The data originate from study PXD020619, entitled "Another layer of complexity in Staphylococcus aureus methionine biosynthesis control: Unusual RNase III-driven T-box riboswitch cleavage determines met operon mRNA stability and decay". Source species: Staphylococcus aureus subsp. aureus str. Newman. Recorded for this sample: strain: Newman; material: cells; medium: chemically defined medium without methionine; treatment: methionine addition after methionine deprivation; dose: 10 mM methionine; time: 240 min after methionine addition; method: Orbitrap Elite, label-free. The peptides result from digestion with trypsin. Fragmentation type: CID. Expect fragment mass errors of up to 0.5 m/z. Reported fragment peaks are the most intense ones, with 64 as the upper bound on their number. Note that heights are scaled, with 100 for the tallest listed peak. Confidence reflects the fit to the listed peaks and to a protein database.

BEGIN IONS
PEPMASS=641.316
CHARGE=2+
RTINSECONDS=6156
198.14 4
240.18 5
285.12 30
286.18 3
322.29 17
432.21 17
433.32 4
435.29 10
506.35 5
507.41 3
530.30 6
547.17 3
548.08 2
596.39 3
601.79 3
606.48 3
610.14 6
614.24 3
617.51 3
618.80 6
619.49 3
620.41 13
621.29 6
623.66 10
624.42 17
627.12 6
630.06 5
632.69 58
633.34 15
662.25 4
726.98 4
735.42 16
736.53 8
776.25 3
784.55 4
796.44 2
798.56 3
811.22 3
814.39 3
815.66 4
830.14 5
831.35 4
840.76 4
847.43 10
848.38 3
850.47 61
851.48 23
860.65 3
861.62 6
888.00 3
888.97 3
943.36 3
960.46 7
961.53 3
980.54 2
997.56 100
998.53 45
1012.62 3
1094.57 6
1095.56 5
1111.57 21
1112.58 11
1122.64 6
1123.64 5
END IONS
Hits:
1. [Carbamidomethyl]-INFDDNALFR, probability 70%
Measured neutral mass: 1280.617 Da
Fragment ions: 322.29 y2 +FR; 435.29 y3 +L; 506.35 y4 +A; 620.41 y5 +N; 735.42 y6 +D; 850.47 y7 +D; 997.56 y8 +F; 1111.57 y9 +N; 285.12 b2 +[Carbamidomethyl]-IN; 432.21 b3 +F; 662.25 b5 +DD; 847.43 b7 +NA; 960.46 b8 +L; 980.54 y8-NH3; 1094.57 y9-NH3; 530.30 b4-NH3; 632.69 prec-H2O++; 433.32 b3 isotope; 621.29 y5 isotope; 736.53 y6 isotope; 848.38 b7 isotope; 851.48 y7 isotope; 961.53 b8 isotope; 998.53 y8 isotope; 1095.56 y9-NH3 isotope; 1112.58 y9 isotope